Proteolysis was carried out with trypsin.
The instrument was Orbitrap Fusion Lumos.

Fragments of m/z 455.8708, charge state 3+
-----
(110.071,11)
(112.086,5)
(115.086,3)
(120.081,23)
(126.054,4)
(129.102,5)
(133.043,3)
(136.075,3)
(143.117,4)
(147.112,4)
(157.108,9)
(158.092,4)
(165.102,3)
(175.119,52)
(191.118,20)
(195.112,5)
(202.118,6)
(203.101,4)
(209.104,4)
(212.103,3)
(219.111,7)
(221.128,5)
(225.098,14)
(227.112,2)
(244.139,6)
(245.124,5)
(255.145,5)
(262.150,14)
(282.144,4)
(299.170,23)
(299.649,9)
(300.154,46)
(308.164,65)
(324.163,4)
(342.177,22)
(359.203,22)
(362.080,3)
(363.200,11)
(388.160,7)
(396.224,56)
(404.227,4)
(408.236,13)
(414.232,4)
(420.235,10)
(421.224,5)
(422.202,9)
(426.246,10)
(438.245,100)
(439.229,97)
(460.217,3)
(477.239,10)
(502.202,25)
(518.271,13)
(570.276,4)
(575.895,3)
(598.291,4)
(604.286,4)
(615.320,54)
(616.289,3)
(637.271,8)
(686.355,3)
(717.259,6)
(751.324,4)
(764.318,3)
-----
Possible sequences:
1) SHYNINC(cam)NSTR [strong]
Modifications: carbamidomethylation on C7 | Calculated mass: 1364.5891 Da | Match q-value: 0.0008
Assignments:
- 110.071: immonium H
- 112.086: immonium R-NH3
- 133.043: immonium C(cam)
- 136.075: immonium Y
- 157.108: y1-H2O+
- 158.092: y1-NH3+
- 175.119: y1+
- 225.098: b2+
- 363.200: y3+
- 388.160: b3+
- 460.217: y4-NH3+
- 477.239: y4+
- 502.202: b4+
- 637.271: y5+
- 751.324: y6+